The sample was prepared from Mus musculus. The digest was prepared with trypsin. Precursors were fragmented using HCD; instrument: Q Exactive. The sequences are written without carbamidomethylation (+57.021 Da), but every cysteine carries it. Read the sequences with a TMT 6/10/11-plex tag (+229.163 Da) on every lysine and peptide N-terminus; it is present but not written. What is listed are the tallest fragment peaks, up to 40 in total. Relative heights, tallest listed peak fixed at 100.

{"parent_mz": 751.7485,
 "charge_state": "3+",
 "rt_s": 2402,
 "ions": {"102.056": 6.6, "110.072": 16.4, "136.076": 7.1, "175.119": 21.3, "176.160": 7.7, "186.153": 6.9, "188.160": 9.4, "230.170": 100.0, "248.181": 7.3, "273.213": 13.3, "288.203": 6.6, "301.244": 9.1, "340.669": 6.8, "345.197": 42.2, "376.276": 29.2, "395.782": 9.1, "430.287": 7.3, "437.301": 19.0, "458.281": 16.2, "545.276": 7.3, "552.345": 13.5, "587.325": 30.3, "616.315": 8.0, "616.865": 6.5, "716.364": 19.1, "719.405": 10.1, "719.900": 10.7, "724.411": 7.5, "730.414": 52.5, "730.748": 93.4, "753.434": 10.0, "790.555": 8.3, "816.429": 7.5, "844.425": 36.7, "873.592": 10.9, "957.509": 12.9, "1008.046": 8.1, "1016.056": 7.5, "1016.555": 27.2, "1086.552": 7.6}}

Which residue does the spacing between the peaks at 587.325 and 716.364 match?
gap=129.039; residue=glutamate (E); residue mass=129.043

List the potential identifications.
DLEEQIETEM[+15.9949]GKK - 0.99

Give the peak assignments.
m/z 230.170: tag ion
m/z 730.748: p-CH4SO^3+ iso1
m/z 730.414: p-CH4SO^3+
m/z 345.197: b1
m/z 844.425: b5
m/z 587.325: b3
m/z 376.276: y1
m/z 716.364: b4
m/z 458.281: b2
m/z 957.509: b6
m/z 873.592: y4-CH4SO
m/z 395.782: y3^2+
m/z 790.555: y3
m/z 1086.552: b7
m/z 816.429: a5
m/z 430.287: a2
m/z 102.056: imm(E)

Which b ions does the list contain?
b1, b2, b3, b4, b5, b6 and b7.